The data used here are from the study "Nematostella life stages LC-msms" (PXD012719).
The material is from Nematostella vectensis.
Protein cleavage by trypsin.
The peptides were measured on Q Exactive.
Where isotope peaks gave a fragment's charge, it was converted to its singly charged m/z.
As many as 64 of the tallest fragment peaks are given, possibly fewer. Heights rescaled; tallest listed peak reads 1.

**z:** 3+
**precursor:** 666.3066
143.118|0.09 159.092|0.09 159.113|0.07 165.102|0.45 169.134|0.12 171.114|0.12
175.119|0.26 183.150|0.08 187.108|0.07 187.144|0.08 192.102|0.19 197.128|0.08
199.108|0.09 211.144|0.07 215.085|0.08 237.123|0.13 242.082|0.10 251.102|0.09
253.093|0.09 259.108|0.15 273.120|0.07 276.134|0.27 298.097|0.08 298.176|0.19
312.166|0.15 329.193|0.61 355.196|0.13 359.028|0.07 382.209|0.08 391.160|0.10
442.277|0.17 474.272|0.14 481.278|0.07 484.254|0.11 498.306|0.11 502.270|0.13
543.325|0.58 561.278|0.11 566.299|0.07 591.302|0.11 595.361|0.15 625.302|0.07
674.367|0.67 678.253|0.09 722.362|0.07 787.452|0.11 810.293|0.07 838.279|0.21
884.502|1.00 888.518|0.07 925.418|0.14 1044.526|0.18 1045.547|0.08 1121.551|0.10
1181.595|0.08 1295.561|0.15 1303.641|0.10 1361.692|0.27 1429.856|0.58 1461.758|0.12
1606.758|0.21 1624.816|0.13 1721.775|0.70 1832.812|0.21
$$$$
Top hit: FQDYFDHC[Carbamidomethyl]PLMTIPGR
Reliability: confident
Not ruled out: none close
PTMs: carbamidomethylation on C8 | Monoisotopic mass: 1995.8971 Da | Error: +0.4 ppm | Matched intensity: 57% | Bond coverage: 12 of 15 | Observed mass: 1995.898 Da
Fragment ions:
  165.102 y3++
  175.119 y1
  183.150 int PL-CO
  211.144 int PL
  253.093 int DH
  259.108 b2-NH3
  276.134 b2
  298.097 int HC[Carbamidomethyl]
  312.166 y3-NH3
  329.193 y3
  391.160 b3
  442.277 y4
  543.325 y5
  591.302 y10++
  674.367 y6
  787.452 y7
  884.502 y8
  925.418 y15++
  1044.526 y9
  1181.595 y10
  1606.758 y13
  1721.775 y14
  1832.812 y15-NH3